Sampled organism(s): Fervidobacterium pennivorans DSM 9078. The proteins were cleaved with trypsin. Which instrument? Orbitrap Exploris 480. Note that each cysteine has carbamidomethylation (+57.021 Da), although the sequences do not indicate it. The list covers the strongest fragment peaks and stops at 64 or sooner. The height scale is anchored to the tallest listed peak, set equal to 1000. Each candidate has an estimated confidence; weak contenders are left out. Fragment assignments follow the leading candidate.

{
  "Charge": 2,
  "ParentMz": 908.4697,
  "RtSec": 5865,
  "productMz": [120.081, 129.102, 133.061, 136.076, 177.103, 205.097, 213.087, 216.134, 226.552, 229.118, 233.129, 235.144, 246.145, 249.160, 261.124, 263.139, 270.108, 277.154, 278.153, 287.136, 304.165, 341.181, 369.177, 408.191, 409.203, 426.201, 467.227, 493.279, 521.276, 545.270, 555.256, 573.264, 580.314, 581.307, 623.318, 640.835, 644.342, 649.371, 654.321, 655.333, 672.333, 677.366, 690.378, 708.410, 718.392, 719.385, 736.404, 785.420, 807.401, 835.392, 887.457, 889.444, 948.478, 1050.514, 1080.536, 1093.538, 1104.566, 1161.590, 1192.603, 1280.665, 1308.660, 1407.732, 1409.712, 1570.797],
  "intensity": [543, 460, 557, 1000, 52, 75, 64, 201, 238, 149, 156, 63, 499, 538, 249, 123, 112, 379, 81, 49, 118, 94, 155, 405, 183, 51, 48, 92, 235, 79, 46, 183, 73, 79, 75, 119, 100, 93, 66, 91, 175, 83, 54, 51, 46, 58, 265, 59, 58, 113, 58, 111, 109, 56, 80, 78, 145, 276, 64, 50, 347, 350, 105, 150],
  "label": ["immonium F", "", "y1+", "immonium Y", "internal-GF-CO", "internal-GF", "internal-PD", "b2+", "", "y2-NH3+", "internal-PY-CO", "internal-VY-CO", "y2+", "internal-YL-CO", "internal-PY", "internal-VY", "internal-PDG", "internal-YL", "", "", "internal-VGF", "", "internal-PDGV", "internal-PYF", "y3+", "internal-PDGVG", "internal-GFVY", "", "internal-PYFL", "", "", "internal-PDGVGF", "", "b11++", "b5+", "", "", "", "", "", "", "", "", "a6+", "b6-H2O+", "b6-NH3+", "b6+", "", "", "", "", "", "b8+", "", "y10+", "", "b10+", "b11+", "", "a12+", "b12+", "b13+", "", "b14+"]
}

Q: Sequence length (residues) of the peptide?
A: Peptide length = 16 residues.

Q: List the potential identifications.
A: SKPYFLPDGVGFVYLN
ID confidence: confident, 99%

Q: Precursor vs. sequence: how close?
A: The m/z calculates to 908.4694, so the error is +0.3 ppm.

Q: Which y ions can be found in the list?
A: y1, y2, y3 and y10.

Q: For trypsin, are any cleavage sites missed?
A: There are none.